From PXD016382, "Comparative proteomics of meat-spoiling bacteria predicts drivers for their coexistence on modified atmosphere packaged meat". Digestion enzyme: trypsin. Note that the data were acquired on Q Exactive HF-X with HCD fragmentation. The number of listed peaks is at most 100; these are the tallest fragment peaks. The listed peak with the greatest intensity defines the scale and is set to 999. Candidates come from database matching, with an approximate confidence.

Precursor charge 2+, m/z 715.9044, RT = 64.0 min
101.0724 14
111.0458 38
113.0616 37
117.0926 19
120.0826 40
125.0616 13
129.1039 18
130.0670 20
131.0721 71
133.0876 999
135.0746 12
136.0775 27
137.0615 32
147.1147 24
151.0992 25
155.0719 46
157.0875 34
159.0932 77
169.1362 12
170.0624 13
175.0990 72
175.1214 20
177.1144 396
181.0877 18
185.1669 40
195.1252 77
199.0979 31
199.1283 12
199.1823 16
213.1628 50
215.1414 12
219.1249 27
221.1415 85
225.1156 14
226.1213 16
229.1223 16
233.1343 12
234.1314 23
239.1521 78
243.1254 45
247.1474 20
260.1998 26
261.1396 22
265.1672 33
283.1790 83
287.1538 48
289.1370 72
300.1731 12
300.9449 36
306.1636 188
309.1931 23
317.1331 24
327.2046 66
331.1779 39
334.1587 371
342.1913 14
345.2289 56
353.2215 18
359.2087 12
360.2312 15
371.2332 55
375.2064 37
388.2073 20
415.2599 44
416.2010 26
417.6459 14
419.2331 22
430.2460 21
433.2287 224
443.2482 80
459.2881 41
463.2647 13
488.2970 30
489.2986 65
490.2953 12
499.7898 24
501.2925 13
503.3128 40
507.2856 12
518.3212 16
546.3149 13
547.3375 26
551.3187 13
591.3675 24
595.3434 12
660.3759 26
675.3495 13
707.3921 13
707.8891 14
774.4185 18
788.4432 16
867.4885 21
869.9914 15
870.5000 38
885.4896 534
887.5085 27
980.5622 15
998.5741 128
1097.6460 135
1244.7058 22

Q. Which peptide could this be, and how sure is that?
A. WFVLPQLSDLGR
Probability: 99%

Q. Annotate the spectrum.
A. imm(Q) (101.0724) | imm(F) (120.0826) | imm(W) (159.0932) | y1 (175.1214) | a2 (306.1636) | b2 (334.1587) | y3 (345.2289) | int(FVL) (360.2312) | b3 (433.2287) | y8^2 (443.2482) | y9^2 (499.7898) | a4 (518.3212) | b4 (546.3149) | y6 (660.3759) | precursor-17^2 (707.3921) | precursor-17^2 isotope (707.8891) | y7 (788.4432) | b7-17 (867.4885) | y8 (885.4896) | y9-18 (980.5622) | y9 (998.5741) | y10 (1097.6460) | y11 (1244.7058)